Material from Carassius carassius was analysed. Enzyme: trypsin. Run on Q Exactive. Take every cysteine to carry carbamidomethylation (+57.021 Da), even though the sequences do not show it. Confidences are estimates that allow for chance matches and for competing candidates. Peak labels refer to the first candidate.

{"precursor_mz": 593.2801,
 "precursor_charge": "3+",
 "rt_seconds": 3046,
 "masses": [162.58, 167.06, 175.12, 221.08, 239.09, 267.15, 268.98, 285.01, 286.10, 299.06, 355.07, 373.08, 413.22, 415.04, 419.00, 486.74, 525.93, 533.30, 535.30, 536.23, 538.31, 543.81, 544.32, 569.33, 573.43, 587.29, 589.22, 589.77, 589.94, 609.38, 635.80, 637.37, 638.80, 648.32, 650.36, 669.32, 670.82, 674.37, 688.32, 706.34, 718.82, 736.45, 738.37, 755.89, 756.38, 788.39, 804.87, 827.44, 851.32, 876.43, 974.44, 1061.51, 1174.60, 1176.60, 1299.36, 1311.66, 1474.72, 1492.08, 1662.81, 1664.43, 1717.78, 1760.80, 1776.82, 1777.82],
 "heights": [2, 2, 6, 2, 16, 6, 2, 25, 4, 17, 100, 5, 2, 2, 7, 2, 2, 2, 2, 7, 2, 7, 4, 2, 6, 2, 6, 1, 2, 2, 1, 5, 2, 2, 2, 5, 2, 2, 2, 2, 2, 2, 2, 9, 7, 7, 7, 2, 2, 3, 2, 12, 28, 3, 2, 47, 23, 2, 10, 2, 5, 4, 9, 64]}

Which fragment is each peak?
y1 = 175.12, y4 = 533.30, y4++ = 267.15, y5 = 648.32, y9 = 1061.51, y10 = 1174.60, y11 = 1311.66, y12 = 1474.72, y13++ = 788.39, y13+++ = 525.93, y14 = 1662.81, y6-NH3 = 688.32, b3-H2O = 286.10, p = 1777.82

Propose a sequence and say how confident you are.
DSTYHLEQVGDAMRR
Estimated probability: 99%